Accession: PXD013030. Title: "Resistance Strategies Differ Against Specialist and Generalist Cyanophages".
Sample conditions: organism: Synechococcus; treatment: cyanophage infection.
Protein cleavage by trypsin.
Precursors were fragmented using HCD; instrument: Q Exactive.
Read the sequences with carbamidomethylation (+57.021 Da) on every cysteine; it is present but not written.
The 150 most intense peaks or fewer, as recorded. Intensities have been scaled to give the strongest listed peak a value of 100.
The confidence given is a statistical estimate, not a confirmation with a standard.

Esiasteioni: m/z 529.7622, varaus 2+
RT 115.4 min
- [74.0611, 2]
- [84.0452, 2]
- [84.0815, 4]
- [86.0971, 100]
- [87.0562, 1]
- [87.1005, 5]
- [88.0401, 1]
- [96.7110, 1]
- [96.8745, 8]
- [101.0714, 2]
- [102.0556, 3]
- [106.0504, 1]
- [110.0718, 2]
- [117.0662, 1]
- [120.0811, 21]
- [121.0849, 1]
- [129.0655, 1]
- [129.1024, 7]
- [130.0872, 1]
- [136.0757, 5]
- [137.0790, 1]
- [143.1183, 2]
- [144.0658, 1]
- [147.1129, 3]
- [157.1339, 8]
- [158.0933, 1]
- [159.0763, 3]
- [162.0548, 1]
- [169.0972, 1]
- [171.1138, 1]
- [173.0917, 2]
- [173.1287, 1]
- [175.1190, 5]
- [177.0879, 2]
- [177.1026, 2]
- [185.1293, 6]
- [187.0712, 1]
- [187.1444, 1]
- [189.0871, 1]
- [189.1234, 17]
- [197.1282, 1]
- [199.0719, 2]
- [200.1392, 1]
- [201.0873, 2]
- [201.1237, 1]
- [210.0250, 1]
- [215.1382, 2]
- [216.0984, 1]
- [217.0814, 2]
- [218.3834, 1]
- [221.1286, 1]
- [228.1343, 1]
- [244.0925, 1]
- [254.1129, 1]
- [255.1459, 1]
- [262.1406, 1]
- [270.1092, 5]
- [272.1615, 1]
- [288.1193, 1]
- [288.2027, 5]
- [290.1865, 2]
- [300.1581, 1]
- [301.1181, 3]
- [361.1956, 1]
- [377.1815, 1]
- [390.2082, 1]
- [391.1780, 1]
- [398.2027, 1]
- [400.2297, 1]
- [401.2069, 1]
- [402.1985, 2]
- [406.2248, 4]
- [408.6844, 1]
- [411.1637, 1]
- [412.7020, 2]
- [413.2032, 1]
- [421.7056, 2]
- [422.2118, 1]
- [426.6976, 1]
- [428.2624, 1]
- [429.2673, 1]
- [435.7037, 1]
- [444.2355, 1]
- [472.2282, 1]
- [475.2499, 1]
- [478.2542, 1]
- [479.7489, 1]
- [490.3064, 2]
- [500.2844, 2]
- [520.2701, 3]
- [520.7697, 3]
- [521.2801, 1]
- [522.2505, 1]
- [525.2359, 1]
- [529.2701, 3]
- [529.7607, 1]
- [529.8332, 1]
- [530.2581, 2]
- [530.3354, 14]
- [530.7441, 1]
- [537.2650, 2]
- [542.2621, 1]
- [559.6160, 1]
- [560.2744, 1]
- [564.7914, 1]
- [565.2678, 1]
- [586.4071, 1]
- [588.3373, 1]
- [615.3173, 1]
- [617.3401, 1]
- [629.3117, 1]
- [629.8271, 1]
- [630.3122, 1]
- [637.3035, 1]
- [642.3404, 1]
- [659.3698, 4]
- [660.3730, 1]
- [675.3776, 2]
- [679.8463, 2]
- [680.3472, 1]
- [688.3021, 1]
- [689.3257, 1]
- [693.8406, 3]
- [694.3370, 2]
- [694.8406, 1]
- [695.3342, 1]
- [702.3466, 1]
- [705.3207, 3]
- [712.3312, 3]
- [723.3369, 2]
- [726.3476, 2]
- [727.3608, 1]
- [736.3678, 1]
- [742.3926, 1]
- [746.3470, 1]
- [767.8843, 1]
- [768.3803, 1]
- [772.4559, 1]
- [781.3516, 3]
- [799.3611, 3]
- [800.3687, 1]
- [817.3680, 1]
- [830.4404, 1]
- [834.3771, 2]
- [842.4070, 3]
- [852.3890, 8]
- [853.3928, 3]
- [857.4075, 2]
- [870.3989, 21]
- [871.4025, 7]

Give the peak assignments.
- 189.1234: y2+
- 402.1985: b4+
- 565.2678: b5+
- 712.3312: b6+
- 799.3611: b7+
- 870.3989: b8+
- 435.7037: b8++
- 171.1138: y2-H2O+
- 255.1459: b3-H2O+
- 781.3516: b7-H2O+
- 391.1780: b7-H2O++
- 852.3890: b8-H2O+
- 426.6976: b8-H2O++
- 117.0662: a2+
- 537.2650: a5+
- 842.4070: a8+
- 529.7607: prec++
- 157.1339: int(AI-CO)
- 159.0763: int(SA)
- 185.1293: int(AI)
- 272.1615: int(SAI)
- 84.0452: imm E-H2O
- 84.0815: imm K-NH3
- 86.0971: imm L/I
- 102.0556: imm E
- 120.0811: imm F
- 136.0757: imm Y
- 87.1005: imm L/I iso1
- 121.0849: imm F iso1
- 137.0790: imm Y iso1
- 800.3687: b7+ iso1
- 853.3928: b8-H2O+ iso1
- 871.4025: b8+ iso1

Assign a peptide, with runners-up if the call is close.
GSKEYFSAIG, probability 95%

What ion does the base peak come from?
The ion imm L/I accounts for m/z 86.0971: the immonium ion of leucine or isoleucine.

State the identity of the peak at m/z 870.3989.
The ion b8+ gives the peak at m/z 870.3989; it corresponds to the first 8 residues (GSKEYFSA), charge 1+.